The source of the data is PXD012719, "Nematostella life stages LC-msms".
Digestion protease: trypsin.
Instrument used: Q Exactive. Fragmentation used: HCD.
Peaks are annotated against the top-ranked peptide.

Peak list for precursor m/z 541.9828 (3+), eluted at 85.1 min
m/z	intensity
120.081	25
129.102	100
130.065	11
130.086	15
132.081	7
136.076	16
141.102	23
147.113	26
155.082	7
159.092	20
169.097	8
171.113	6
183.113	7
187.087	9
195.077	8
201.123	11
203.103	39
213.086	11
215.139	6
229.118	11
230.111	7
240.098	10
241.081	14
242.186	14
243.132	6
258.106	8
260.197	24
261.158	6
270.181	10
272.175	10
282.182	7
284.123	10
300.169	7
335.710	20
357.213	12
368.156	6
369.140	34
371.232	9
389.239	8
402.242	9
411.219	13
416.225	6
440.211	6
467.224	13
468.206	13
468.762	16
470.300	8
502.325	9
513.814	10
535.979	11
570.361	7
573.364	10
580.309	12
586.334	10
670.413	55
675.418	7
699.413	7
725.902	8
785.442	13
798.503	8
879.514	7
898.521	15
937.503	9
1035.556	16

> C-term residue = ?
K = lysine.

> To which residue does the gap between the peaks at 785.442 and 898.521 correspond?
For a gap of 113.079, the match is leucine or isoleucine (L/I), with residue mass 113.084.

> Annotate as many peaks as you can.
| m/z | ion |
|---|---|
| 147.113 | y1 +K |
| 260.197 | y2 +L |
| 389.239 | y3 +E |
| 502.325 | y4 +I |
| 573.364 | y5 +A |
| 670.413 | y6 +P |
| 335.710 | y6++ |
| 785.442 | y7 +D |
| 898.521 | y8 +L |
| 513.814 | y9++ +K |
| 570.361 | y10++ +L |
| 258.106 | b2 +QE |
| 129.102 | y1-H2O |
| 130.086 | y1-NH3 |
| 242.186 | y2-H2O |
| 371.232 | y3-H2O |
| 240.098 | b2-H2O |
| 241.081 | b2-NH3 |
| 368.156 | b3-H2O |
| 369.140 | b3-NH3 |
| 467.224 | b4-H2O |
| 468.206 | b4-NH3 |
| 580.309 | b5-H2O |
| 937.503 | b8-NH3 |
| 468.762 | b8-H2O++ |
| 230.111 | a2 |
| 535.979 | precursor-H2O+++ |
| 141.102 | internal PA-CO |
| 169.097 | internal PA |
| 201.123 | internal LD-CO |
| 213.086 | internal DP |
| 215.139 | internal IE-CO |
| 229.118 | internal LD |
| 243.132 | internal IE |
| 282.182 | internal PAI |
| 284.123 | internal DPA |
| 357.213 | internal KLD |
| 470.300 | internal LKLD |

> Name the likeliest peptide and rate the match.
  QEQVLKLDPAIELK (confidence 99%)

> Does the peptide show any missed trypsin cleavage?
1 (after K6).

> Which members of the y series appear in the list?
y1, y2, y3, y4, y5, y6, y7, y8, y9 and y10.

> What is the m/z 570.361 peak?
m/z 570.361 = y10++; the last 10 residues (LKLDPAIELK), charge 2+.

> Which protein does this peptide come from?
MSP domain-containing protein (NEMVEDRAFT_v1g111113, A7SAN7), residues 4 to 17.